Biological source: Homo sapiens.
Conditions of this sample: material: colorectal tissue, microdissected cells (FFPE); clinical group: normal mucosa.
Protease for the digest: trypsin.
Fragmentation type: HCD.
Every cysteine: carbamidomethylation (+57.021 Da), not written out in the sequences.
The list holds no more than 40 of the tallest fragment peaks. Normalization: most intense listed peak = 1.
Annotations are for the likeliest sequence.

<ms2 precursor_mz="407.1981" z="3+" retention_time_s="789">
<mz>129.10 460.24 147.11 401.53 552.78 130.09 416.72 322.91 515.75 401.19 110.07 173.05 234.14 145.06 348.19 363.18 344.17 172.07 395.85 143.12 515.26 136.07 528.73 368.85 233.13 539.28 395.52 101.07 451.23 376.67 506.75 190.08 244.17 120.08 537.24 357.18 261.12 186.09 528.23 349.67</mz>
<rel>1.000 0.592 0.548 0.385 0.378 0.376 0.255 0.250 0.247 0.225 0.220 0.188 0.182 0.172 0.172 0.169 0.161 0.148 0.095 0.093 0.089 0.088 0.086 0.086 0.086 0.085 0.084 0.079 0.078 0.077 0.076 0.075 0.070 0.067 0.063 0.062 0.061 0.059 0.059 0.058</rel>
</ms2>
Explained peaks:
mz,ion
147.11,y1 +K
234.14,y2 +S
539.28,y5 +AYA
348.19,y6 2+ +R
416.72,y7 2+ +H
460.24,y8 2+ +S
552.78,y10 2+ +GQ
368.85,y10 3+
173.05,b2 +N[Deamidated]G
376.67,b7 2+
537.24,b10 2+ +YAS
129.10,y1-H2O
130.09,y1-NH3
451.23,y8-H2O 2+
515.26,y9-H2O 2+
515.75,y9-NH3 2+
528.23,b10-H2O 2+
528.73,b10-NH3 2+
145.06,a2
401.19,p-H2O 3+
401.53,p-NH3 3+
186.09,internal GQ
101.07,Imm-Q
110.07,Imm-H
136.07,Imm-Y
Sequence: N[Deamidated]GQSHRAYASK
Confidence: 0.99
Chemical formula: C50H78N18O18
Mass error: -1.4 ppm
Protein match: Choline dehydrogenase, mitochondrial (CHDH, Q8NE62)
Position in protein: 280-290
Organism: Homo sapiens